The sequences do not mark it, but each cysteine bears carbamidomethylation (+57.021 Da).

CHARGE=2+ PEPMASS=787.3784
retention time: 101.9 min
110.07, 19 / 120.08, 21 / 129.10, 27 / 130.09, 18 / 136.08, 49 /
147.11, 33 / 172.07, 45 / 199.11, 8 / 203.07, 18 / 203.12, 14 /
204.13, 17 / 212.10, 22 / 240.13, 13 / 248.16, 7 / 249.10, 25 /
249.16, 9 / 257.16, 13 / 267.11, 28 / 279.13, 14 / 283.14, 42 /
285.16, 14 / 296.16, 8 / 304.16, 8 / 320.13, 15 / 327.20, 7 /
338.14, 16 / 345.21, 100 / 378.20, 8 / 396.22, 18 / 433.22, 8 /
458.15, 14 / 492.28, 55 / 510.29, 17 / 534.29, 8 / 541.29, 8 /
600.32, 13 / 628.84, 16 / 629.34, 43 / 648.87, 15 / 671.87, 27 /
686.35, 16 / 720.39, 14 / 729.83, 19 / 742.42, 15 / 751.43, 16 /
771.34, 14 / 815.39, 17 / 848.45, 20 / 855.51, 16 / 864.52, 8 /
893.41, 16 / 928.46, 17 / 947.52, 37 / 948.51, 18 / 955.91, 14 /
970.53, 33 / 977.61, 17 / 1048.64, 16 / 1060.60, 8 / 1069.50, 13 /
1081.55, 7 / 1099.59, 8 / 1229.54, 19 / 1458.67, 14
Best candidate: SDDGTQDLLHFPTK (very strong, 99%)
Modifications: none; Precursor error: +0.2 ppm; Intensity explained: 40%; Bond coverage: 11 of 13; Organism: Homo sapiens; Observed mass: 1572.742 Da; Stretches of unproven order: S1-D2, T5-Q6
Annotation: 110.07 is H immonium | 120.08 is F immonium | 129.10 is y1-H2O | 130.09 is y1-NH3 | 147.11 is y1 | 203.07 is b2 | 248.16 is y2 | 327.20 is y3-H2O | 345.21 is y3 | 458.15 is b5-H2O | 492.28 is y4 | 541.29 is y9-NH3 2+ | 600.32 is y10 2+ | 628.84 is y11 2+ | 629.34 is y5 | 686.35 is y12 2+ | 742.42 is y6 | 855.51 is y7 | 970.53 is y8 | 1229.54 is b11

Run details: The sample was taken from Homo sapiens. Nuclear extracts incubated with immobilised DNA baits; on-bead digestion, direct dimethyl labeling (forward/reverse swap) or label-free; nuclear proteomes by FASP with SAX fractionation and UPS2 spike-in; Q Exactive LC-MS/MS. Digestion was done with trypsin. Fragmentation mode: HCD.